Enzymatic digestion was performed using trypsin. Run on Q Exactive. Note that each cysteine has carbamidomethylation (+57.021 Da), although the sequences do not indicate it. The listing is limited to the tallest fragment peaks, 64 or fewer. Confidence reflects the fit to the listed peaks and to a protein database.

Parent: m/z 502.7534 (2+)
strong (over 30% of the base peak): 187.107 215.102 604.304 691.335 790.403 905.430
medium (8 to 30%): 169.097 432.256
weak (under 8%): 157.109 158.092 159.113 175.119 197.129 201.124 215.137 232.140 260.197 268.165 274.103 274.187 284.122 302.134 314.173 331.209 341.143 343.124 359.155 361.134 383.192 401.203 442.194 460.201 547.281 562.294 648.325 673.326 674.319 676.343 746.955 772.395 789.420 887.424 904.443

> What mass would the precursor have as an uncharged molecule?
1003.492 Da, which is the difference m/z − 1.00728 multiplied by 2.

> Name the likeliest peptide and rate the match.
VDVSGDTVGR
Confidence: confident

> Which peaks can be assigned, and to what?
mz,ion
157.109,y1-H2O
158.092,y1-NH3
175.119,y1
187.107,a2
201.124,internal TV
215.102,b2
232.140,y2
274.103,internal GDT
284.122,internal DVS-H2O
302.134,internal DVS
314.173,b3
331.209,y3
359.155,internal DVSG
361.134,internal SGDT
383.192,b4-H2O
401.203,b4
432.256,y4
547.281,y5
604.304,y6
673.326,y7-H2O
691.335,y7
772.395,y8-H2O
790.403,y8
887.424,y9-H2O
905.430,y9

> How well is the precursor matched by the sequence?
Calc. m/z 502.7540, error -1.2 ppm.